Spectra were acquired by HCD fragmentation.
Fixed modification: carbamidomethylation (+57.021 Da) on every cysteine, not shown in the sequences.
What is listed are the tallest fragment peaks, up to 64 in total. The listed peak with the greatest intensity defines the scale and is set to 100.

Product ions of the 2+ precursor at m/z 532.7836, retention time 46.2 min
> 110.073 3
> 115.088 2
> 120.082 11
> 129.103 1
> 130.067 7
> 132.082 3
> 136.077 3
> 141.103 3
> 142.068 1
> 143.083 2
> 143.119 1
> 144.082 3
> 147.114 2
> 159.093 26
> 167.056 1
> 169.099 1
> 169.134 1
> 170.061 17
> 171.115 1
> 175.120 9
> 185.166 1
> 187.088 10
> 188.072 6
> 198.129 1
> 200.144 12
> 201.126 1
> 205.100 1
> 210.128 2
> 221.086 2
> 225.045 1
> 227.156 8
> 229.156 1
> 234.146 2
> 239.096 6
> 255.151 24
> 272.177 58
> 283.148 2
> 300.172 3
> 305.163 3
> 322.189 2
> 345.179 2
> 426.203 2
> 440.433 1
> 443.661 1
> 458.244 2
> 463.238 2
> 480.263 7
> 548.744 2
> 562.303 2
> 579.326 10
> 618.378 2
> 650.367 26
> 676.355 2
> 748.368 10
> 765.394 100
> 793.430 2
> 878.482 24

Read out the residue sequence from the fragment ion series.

The precursor at m/z 532.7836, charge 2+, has a neutral mass of 1063.553 Da.

Series: y; read from: C-terminus; start: water plus a proton (19.018):
y1 175.120: +156.102 = R
y2 322.189: +147.069 = F
y4 480.263: +158.074 = maybe A + S, or G + T; order not shown
y5 579.326: +99.063 = V
y6 650.367: +71.041 = A
y7 765.394: +115.027 = perhaps D
y8 878.482: +113.088 = L/I
MH+ minus the last y ion: 186.08 = W

These singly charged ions give only part of the sequence: WL(115.027 Da)AV(158.074 Da)FR. L is written for L/I.

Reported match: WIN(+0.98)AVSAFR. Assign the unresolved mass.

N(+0.98) accounts for the 115.027 gap (calc. 115.027).
SA accounts for the 158.074 gap (calc. 158.069).
Total: 1063.545 Da calculated, 1063.553 Da from the precursor.

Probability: 99%
Ion assignments:
y1: 175.120
y2: 322.189
y4: 480.263
y5: 579.326
y6: 650.367
y7: 765.394
y8: 878.482
b2: 300.172
y2-NH3: 305.163
y4-NH3: 463.238
y5-NH3: 562.303
y7-NH3: 748.368
a2: 272.177
internal-AV-CO: 143.119
internal-AV: 171.115
F immonium: 120.082
W immonium: 159.093